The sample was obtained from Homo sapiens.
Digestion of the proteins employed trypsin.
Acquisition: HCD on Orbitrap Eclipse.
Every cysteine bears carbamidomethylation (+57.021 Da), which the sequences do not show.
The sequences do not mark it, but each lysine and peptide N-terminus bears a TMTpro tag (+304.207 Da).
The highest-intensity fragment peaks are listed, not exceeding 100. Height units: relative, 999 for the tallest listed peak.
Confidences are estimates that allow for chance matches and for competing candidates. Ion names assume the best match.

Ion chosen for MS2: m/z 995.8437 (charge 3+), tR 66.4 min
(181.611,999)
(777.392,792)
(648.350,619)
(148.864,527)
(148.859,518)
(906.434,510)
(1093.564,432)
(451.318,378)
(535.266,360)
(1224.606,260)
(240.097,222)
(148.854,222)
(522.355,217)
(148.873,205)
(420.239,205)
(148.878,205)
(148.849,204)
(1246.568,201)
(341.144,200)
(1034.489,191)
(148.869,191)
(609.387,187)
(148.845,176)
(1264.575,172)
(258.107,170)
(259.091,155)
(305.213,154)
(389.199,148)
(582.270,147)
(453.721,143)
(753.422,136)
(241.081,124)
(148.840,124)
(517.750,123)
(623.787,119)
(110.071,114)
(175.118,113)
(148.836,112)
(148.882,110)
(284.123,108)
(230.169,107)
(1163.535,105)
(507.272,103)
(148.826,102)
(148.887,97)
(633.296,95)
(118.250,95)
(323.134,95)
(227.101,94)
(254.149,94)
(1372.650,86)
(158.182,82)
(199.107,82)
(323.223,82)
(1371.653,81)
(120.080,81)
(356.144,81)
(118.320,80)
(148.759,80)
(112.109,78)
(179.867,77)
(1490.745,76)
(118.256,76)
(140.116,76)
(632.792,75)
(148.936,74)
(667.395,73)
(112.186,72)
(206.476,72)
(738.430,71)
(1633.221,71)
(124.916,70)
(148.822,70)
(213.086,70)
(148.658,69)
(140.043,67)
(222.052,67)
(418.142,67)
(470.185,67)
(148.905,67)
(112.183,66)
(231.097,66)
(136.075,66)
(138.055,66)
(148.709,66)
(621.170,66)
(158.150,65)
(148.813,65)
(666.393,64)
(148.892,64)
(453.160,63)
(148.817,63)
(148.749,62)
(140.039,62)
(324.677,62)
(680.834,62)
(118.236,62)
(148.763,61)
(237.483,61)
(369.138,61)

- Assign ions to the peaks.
  451.318  y1+
522.355  y2+
609.387  y3+
738.430  y4+
1093.564  y7+
1224.606  y8+
420.239  b1+
535.266  b2+
648.350  b3+
777.392  b4+
906.434  b5+
1034.489  b6+
1163.535  b7+
1264.575  b8+
1490.745  b10+
1246.568  b8-H2O+
507.272  a2+
356.144  internal PEE
305.213  tag ion

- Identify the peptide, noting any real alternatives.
  N[Deamidated]DIEEQETLLGTIMPEEESAK - very strong

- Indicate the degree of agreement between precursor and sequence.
  Against the calculated m/z of 995.8417, the error is +2.0 ppm.

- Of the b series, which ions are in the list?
  b1, b2, b3, b4, b5, b6, b7, b8 and b10.